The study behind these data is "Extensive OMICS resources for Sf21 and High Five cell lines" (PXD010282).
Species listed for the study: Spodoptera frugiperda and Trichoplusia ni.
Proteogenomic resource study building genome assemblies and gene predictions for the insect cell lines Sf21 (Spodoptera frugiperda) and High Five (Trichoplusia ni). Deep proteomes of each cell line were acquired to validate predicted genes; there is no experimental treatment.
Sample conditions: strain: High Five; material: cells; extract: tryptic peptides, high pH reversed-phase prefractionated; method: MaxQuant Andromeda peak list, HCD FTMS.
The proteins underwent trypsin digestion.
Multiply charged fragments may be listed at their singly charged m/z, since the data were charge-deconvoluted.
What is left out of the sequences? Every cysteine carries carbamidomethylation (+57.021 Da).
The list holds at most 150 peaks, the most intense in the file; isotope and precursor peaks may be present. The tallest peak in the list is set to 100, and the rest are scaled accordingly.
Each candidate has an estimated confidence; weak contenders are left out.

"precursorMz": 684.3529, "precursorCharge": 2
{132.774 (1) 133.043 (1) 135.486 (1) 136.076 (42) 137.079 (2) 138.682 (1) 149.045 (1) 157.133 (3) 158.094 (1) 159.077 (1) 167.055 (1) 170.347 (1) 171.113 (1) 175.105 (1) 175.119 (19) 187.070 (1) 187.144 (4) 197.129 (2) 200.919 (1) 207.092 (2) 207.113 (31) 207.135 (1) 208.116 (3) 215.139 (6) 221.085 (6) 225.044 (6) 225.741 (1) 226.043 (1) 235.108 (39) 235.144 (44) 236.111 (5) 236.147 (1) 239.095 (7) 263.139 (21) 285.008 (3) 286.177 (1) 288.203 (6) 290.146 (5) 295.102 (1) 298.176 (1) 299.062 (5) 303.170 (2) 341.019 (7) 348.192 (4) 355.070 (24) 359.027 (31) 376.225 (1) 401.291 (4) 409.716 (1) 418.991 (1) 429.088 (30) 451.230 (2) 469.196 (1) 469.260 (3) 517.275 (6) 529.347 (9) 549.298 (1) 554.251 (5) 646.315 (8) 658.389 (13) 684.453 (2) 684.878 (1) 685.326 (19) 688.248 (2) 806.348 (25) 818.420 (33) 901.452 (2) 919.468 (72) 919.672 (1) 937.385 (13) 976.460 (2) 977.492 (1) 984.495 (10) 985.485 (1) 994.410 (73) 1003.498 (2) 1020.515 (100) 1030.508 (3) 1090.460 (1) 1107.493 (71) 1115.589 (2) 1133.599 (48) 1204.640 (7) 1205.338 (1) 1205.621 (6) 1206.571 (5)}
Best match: YALTTCEQIIR (firm)
Modifications: only the fixed ones; Chemical formula: C59H98N16O19S; Mass error: -0.2 ppm; Backbone bonds with an ion: 10 of 10; Order not fixed by the main ion series: none
Assigned peaks: 133.043 = immonium C(cam); 136.076 = immonium Y; 137.079 = immonium Y iso1; 158.094 = y1-NH3; 175.119 = y1; 187.144 = internal LT-CO; 197.129 = internal LT-H2O; 207.113 = a2; 208.116 = a2 iso1; 215.139 = internal LT; 235.108 = b2; 236.111 = b2 iso1; 286.177 = internal ALT; 288.203 = y2; 348.192 = b3; 401.291 = y3; 409.716 = y6++; 451.230 = y7-H2O++; 529.347 = y4; 658.389 = y5; 818.420 = y6; 901.452 = y7-H2O; 919.468 = y7; 1003.498 = y8-NH3; 1020.515 = y8; 1115.589 = y9-H2O; 1133.599 = y9; 1204.640 = y10